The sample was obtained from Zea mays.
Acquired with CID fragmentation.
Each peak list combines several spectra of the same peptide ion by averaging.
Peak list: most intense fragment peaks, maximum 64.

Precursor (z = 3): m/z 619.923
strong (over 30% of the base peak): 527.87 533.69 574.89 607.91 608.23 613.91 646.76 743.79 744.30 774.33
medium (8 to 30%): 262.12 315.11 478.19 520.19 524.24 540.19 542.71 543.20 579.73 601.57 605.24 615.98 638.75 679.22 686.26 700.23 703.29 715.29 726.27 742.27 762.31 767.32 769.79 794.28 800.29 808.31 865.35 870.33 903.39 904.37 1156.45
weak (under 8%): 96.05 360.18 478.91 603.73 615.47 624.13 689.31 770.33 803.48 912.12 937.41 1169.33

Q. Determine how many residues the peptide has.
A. A total of 15 residues.

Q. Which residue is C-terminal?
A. Arginine, written R.

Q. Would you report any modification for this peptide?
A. No reportable modification.

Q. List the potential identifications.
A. ENQGHHDHESYYGER (very strong, 99%)

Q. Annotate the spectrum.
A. b8 2+ (478.19); y4 (524.24); b9-H2O 2+ (533.69); b9 2+ (542.71); internal ESYY (543.20); parent-H2O 3+ (613.91); y10 2+ (646.76); b6-NH3 (686.26); b6 (703.29); y11 2+ (715.29); y12 2+ (743.79); y12 2+ isotope (744.30); y6 (774.33); b7-H2O (800.29); y7 (903.39)

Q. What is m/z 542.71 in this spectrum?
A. It is b9 2+ at m/z 542.71: the first 9 residues (ENQGHHDHE), charge 2+.

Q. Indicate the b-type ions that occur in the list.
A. b6, b8 and b9.

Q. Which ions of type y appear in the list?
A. y4, y6, y7, y10, y11 and y12.